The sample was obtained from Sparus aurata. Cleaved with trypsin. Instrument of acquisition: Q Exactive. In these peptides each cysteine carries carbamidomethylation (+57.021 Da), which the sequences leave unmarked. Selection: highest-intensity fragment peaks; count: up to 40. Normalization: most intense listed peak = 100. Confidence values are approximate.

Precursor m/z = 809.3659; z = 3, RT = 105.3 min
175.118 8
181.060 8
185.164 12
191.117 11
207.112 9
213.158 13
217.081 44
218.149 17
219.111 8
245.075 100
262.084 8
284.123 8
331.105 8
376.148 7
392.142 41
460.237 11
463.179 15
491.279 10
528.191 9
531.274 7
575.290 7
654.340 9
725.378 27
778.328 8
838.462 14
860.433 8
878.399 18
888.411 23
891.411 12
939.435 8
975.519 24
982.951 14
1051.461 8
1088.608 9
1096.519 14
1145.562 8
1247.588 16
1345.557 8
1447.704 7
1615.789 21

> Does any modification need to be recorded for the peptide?
No modification to report.

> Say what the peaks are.
191.117 internal FA-CO, 217.081 a2, 218.149 y2, 219.111 internal FA, 245.075 b2, 262.084 internal TC, 284.123 internal PAD, 392.142 b3, 463.179 b4, 491.279 y5, 528.191 internal PADDE, 654.340 y6, 725.378 y7, 838.462 y8, 888.411 y16^2, 975.519 y9, 1088.608 y10, 1447.704 y13, 1615.789 y15

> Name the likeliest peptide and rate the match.
DEFASTCPADDEIHIAYSSVAK
Confidence: 99%

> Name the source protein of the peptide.
Chloride intracellular channel protein (CLIC1, A0A671WYM6), residues 218 to 239.

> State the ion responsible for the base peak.
mz=245.075; ion=b2; description=the first 2 residues (DE), charge 1+

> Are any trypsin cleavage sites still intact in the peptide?
No site was missed.